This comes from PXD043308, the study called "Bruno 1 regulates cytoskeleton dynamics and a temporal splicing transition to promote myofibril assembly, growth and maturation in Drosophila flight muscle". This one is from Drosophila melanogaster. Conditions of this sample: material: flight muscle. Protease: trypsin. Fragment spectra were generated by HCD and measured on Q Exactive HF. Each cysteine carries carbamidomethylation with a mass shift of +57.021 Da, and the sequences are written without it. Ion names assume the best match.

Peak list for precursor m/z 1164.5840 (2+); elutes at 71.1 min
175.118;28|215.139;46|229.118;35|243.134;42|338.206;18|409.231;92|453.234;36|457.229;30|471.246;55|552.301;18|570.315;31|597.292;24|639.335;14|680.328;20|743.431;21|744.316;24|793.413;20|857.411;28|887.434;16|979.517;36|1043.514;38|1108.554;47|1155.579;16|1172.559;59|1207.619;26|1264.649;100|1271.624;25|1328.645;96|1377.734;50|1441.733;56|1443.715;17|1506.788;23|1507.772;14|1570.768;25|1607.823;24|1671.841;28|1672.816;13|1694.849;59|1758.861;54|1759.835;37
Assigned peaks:
175.118 → y1 +R
409.231 → y3 +PH
597.292 → y5 +GM
857.411 → y7 +IM(ox)
1043.514 → y9 +SV
1172.559 → y10 +E
1271.624 → y11 +V
1328.645 → y12 +G
1441.733 → y13 +L
1570.768 → y14 +E
1671.841 → y15 +T
1758.861 → y16 +S
243.134 → b2 +EI
471.246 → b4 +ID
570.315 → b5 +V
887.434 → b8 +STE
680.328 → y6-CH4SO
793.413 → y7-CH4SO
979.517 → y9-CH4SO
1108.554 → y10-CH4SO
1207.619 → y11-CH4SO
1264.649 → y12-CH4SO
1377.734 → y13-CH4SO
1607.823 → y15-CH4SO
1694.849 → y16-CH4SO
338.206 → b3-H2O
453.234 → b4-H2O
552.301 → b5-H2O
639.335 → b6-H2O
215.139 → a2
1155.579 → precursor-H2O++
229.118 → ID internal
Candidate sequences:
* EIIDVSTELGVESVIM(ox)GMPHR (fairly high, 95%)
Error: +1.4 ppm | Share of listed intensity explained: 88% | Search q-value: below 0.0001 | Source protein: 2-oxoglutarate dehydrogenase, mitochondrial (Ogdh1, A8JNU6) | Location: 287-307 | Organism: Drosophila melanogaster